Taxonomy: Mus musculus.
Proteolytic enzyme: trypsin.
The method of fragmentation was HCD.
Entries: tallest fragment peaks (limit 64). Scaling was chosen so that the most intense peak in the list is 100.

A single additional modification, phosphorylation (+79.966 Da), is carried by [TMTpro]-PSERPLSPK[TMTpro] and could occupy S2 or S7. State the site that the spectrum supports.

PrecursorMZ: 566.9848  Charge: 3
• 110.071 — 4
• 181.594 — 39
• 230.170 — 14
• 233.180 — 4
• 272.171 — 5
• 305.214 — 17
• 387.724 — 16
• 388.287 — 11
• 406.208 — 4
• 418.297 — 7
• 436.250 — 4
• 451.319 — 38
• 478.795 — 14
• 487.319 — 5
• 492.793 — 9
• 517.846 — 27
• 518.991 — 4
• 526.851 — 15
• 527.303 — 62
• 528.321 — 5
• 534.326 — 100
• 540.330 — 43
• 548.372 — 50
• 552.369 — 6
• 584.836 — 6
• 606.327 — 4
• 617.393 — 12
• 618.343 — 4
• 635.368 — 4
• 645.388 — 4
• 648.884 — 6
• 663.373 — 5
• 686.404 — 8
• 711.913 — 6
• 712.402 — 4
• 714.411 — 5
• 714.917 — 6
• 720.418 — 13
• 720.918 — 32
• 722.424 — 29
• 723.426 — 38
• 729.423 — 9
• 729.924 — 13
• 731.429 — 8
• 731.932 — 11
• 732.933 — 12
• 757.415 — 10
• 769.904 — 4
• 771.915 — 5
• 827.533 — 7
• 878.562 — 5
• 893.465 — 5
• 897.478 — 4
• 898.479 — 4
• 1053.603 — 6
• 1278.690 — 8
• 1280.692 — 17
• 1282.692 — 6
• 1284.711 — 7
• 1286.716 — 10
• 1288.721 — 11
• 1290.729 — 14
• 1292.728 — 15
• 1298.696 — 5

Result: site S7, [TMTpro]-PSERPLS[Phospho]PK[TMTpro]. There is a fit between b4++ at 387.724, b5++ at 436.250 and b6++ at 492.793 and S7, and none between b4++ at 387.724, b5++ at 436.250 and b6++ at 492.793 and S2.

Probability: 99%
Peak assignments: 451.319 (y1); 548.372 (y2); 618.343 (b3); 387.724 (b4++); 436.250 (b5++); 492.793 (b6++); 617.393 (y3-H3PO4); 827.533 (y5-H3PO4); 757.415 (b4-NH3); 1053.603 (b7-H3PO4); 527.303 (b7-H3PO4++); 534.326 (p-H3PO4+++); 305.214 (cleaved tag)